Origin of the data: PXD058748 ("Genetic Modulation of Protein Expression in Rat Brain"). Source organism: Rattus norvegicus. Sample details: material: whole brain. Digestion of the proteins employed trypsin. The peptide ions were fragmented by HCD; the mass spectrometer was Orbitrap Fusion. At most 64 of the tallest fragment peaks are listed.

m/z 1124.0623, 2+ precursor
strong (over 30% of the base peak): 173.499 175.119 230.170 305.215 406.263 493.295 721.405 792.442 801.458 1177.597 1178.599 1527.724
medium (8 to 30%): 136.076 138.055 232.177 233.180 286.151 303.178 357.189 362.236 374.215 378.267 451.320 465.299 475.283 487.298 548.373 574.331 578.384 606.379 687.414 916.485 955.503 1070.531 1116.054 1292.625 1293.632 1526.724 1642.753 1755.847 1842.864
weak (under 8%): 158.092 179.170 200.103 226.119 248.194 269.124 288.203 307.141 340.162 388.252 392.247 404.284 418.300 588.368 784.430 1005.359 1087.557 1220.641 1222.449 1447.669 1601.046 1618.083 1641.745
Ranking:
  [TMTpro]-TSIDAYDNFDNISLAQR (prob. 99%)
Modifications: a TMTpro tag on the N-terminus
Monoisotopic mass: 2246.1140 Da
Intensity explained: 65%
Bonds covered: 15 of 16
Species: Rattus norvegicus
Measured neutral mass: 2246.110 Da
Annotated peaks:
175.119 y1
303.178 y2
374.215 y3
487.298 y4
574.331 y5
687.414 y6
801.458 y7
916.485 y8
1177.597 y10
1292.625 y11
1526.724 y13
1641.745 y14
406.263 b1
493.295 b2
606.379 b3
721.405 b4
792.442 b5
955.503 b6
1070.531 b7
158.092 y1-NH3
286.151 y2-NH3
357.189 y3-NH3
784.430 y7-NH3
475.283 b2-H2O
588.368 b3-H2O
378.267 a1
465.299 a2
578.384 a3
200.103 int AQ
136.076 Y immonium
305.215 intact tag
1178.599 y10 M+1
1293.632 y11 M+1